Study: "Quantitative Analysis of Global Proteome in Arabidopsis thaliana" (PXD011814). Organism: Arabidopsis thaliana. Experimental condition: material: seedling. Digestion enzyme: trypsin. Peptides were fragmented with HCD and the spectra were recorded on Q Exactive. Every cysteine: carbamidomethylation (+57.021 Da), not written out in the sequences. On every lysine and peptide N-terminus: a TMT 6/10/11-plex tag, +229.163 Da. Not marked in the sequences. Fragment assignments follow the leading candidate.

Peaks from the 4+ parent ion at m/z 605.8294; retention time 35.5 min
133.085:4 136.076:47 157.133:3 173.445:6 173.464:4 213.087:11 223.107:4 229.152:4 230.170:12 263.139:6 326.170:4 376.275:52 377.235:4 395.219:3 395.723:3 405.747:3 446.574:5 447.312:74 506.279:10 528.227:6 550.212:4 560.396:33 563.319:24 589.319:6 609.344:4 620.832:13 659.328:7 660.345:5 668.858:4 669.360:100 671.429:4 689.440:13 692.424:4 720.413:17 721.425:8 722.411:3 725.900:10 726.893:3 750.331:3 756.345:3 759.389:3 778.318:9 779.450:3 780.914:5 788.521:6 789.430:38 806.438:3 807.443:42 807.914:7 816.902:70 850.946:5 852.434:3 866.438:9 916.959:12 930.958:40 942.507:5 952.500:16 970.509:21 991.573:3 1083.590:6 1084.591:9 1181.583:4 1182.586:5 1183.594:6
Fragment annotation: none made
Call: no confident match